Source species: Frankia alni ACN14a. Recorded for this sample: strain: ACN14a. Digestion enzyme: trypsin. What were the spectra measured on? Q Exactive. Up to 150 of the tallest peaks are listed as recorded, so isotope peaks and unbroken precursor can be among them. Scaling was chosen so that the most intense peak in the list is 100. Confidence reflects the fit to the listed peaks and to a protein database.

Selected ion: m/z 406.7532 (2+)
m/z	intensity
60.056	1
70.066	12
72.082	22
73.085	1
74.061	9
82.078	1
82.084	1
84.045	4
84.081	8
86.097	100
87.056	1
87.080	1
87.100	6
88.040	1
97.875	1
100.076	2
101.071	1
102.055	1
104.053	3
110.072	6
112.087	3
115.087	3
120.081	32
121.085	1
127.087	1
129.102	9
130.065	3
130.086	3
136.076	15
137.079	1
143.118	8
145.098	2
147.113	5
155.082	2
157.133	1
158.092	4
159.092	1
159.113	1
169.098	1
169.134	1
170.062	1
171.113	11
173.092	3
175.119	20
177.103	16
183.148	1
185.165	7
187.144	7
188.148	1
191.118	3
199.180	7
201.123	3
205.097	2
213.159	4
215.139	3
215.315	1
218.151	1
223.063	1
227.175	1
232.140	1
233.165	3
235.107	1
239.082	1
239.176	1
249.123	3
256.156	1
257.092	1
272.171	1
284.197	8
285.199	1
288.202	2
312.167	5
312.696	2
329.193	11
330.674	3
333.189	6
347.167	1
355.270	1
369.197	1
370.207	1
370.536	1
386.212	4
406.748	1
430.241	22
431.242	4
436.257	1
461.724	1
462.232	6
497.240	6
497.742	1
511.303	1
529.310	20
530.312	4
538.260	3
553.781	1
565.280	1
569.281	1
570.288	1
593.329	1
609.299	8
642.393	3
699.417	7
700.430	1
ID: LGLVTPGR, probability 0.99
Molecular formula: C36H65N11O10
Monoisotopic mass: 811.4916 Da
Error: +0.3 ppm
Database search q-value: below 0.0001
Neutral mass: 811.492 Da
Order taken from the database: none
Labelled peaks:
imm. P: 70.066
imm. V: 72.082
imm. V isotope: 73.085
imm. T: 74.061
imm. L/I: 86.097
imm. L/I isotope: 87.100
imm. R-NH3: 112.087
internal PG-CO: 127.087
a2: 143.118
internal PG: 155.082
y1-NH3: 158.092
b2: 171.113
y1: 175.119
internal LV-CO: 185.165
internal VT: 201.123
internal LV: 213.159
y2: 232.140
y5-H2O++: 256.156
b3: 284.197
b3 isotope: 285.199
y3-NH3: 312.167
y6-H2O++: 312.696
y3: 329.193
y4: 430.241
y4 isotope: 431.242
y5-H2O: 511.303
y5: 529.310
y5 isotope: 530.312
y6: 642.393
y7: 699.417